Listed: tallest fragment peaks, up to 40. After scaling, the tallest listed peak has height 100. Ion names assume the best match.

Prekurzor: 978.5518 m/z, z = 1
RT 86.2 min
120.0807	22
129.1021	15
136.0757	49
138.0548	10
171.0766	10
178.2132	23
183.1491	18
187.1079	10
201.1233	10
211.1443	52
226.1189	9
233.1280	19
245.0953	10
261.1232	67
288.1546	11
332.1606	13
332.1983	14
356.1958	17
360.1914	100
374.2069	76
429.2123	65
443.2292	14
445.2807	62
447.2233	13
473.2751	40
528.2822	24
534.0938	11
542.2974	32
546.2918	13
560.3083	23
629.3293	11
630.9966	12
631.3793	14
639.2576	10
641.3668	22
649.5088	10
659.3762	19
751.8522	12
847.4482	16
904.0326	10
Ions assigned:
ion	m/z
b2	211.1443
b3	374.2069
b4	473.2751
b5	560.3083
b6	659.3762
b8	847.4482
y2-H2O	201.1233
b5-H2O	542.2974
b6-H2O	641.3668
a2	183.1491
a4	445.2807
a6	631.3793
int(SVT)	288.1546
int(PYV)	360.1914
int(PYVS)	447.2233
int(PYVSV)	546.2918
immonium Y	136.0757
ID: LPYVSVTSL
Confidence: 0.99
Mods: none
Precursor error: +1.2 ppm
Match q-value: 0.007
Species: Homo sapiens
Neutral mass: 977.545 Da

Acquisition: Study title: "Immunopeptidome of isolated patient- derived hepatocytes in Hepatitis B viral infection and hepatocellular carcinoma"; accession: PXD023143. organism=Homo sapiens. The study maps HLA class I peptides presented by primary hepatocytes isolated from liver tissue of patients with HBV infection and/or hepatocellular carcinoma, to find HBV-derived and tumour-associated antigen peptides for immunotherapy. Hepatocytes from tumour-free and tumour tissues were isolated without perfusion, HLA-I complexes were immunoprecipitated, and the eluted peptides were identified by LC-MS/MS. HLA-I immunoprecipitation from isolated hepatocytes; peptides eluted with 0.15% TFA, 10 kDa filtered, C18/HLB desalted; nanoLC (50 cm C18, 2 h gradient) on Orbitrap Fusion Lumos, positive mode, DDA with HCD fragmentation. Digestion protocol: none (no protease). Mass spectrometer Orbitrap Fusion Lumos, fragmentation HCD.